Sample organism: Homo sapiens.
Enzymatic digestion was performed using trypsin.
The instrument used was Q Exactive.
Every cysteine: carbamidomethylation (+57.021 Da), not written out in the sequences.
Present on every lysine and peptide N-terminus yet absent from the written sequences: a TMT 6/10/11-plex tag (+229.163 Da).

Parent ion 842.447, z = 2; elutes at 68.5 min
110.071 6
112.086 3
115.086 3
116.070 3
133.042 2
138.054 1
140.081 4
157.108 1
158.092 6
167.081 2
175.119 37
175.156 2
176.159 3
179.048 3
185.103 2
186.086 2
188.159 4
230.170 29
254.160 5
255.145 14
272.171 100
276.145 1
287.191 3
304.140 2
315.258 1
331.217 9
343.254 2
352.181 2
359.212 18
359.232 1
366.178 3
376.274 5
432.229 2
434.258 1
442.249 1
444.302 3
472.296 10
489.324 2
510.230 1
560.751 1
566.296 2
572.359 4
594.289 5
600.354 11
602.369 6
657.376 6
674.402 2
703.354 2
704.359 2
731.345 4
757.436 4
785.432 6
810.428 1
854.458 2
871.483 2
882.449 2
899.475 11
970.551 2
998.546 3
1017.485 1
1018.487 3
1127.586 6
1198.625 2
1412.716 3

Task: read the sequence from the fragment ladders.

A neutral mass of 1682.879 Da follows from the precursor at m/z 842.447 with charge 2+.

b series (read from the N-terminus; start 1.007, a proton):
b1 359.212: +358.205 = E with the terminal +229.16
b2 472.296: +113.084 = L/I
b3 600.354: +128.058 = Q
b4 657.376: +57.022 = G
b5 785.432: +128.056 = Q
b6 899.475: +114.043 = N
b7 998.546: +99.071 = V
b8 1127.586: +129.040 = E
b9 1198.625: +71.039 = A
b11 1412.716: +214.091 = maybe D + V; order not shown
Mass difference, last b ion to MH+ minus H2O: 253.16 = maybe P + R; order not shown

These singly charged ions give only part of the sequence: ELQGQNVEA{214.091}{253.16}. Read L as L or I.

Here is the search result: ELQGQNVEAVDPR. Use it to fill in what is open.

214.091 Da is VD, whose residues add up to 214.095.
253.16 Da is PR, whose residues add up to 253.154.
Whole peptide: calculated 1682.879 Da, measured 1682.879.

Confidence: secure
Assignments:
112.086: R-NH3 immonium
157.108: y1-H2O+
158.092: y1-NH3+
175.119: y1+
186.086: internal QG
230.170: cleaved tag
254.160: y2-H2O+
255.145: y2-NH3+
272.171: y2+
331.217: a1+
359.212: b1+
444.302: a2+
472.296: b2+
572.359: a3+
600.354: b3+
657.376: b4+
757.436: a5+
785.432: b5+
871.483: a6+
882.449: b6-NH3+
899.475: b6+
970.551: a7+
998.546: b7+
1127.586: b8+
1198.625: b9+
1412.716: b11+